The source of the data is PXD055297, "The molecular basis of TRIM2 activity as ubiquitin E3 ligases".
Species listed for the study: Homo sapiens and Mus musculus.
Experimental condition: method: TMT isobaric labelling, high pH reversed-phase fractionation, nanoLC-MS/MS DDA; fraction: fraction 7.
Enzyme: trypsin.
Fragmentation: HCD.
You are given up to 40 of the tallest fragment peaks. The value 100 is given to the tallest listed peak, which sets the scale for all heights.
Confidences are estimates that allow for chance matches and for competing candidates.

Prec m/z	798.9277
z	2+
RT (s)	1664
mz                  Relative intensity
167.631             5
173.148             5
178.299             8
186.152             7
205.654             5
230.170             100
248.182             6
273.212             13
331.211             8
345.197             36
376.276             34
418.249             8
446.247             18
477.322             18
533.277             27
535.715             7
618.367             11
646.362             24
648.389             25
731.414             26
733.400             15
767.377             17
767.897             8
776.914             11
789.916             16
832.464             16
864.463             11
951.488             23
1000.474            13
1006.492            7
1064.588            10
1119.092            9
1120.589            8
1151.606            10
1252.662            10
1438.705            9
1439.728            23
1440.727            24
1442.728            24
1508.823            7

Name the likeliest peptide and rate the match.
{"[TMT6plex]-DTSLSSEGNTK[TMT6plex]": "99%"}

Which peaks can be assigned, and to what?
376.28 y1, 477.32 y2, 648.39 y4, 864.46 y6, 951.49 y7, 1064.59 y8, 1151.61 y9, 1252.66 y10, 345.20 b1, 446.25 b2, 533.28 b3, 646.36 b4, 733.40 b5, 1006.49 b8, 418.25 a2, 618.37 a4, 789.92 precursor-H2O²⁺, 230.17 tag ion

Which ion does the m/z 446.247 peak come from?
m/z 446.247 represents b2, namely the first 2 residues (DT), charge 1+.

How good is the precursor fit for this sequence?
The expected m/z is 798.9277, making the error 0.0 ppm.

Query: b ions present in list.
b1, b2, b3, b4, b5 and b8.